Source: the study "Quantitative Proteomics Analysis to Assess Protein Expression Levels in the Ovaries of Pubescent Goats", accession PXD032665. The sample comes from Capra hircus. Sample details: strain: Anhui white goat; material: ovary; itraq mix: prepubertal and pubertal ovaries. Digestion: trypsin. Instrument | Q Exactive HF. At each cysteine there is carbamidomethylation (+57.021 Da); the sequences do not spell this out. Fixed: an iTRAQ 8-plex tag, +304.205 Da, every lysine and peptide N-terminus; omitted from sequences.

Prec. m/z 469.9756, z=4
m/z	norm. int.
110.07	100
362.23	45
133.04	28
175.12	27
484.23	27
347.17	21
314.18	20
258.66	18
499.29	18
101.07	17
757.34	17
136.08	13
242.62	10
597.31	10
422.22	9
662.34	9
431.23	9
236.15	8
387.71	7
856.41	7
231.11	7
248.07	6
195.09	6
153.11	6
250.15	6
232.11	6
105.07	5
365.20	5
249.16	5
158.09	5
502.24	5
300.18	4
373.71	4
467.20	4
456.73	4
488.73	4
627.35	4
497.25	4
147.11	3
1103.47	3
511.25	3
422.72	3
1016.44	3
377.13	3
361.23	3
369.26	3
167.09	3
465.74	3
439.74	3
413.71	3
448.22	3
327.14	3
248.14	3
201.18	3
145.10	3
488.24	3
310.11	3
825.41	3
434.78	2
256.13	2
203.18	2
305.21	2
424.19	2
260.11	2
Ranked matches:
- GHQFSCVCLHGDR, probability 99%
Modifications: only the fixed ones
Molecular formula: C71[13C]7H121N26[15N]O23S2
Error: -2.3 ppm
Explained intensity: 75%
Bonds covered: 11 of 12
Measured neutral mass: 1875.873 Da
Peak labels:
imm. Q 101.07
imm. H 110.07
imm. C(cam) 133.04
y1-17 158.09
int HG-28 167.09
y1 175.12
int HG 195.09
int CV-28 232.11
y4^2 242.62
int SC 248.07
b2^2 250.15
int CV 260.11
int HGD 310.11
b3^2 314.18
y3 347.17
b1 362.23
b4^2 387.71
b5-18^2 422.22
b5-17^2 422.72
b5^2 431.23
y4-17 467.20
y4 484.23
b2 499.29
b6-18^2 502.24
b6^2 511.25
y5 597.31
b3 627.35
y6 757.34
y7 856.41
y8 1016.44
y9 1103.47